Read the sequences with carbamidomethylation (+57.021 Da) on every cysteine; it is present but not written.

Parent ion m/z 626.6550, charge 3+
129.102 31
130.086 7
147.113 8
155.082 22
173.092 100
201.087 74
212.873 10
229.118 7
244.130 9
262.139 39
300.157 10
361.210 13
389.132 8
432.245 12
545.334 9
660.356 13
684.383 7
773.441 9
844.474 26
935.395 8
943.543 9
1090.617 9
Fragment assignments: 147.113 y1 | 262.139 y2 | 361.210 y3 | 432.245 y4 | 545.334 y5 | 660.356 y6 | 773.441 y7 | 844.474 y8 | 943.543 y9 | 1090.617 y10 | 201.087 b2 | 129.102 y1-H2O | 130.086 y1-NH3 | 173.092 a2 | 244.130 a3 | 229.118 internal LD | 300.157 internal ALD | 389.132 internal TDGD
Ranking: {"AEATDGDKFVALDLAVDK": "99%"}
Modifications: none
Formula: C82H132N20O30
Calculated monoisotopic mass: 1876.9418 Da
Matched intensity: 89%
Backbone bonds with an ion: 11 of 17
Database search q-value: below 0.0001
Neutral mass: 1876.943 Da
Stretches of unproven order: A1-E2, A3-K8

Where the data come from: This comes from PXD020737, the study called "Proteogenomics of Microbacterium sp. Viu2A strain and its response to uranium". Species sampled: Microbacterium sp. Recorded for this sample: strain: Viu2A. The digestion used trypsin. Instrument = Q Exactive HF.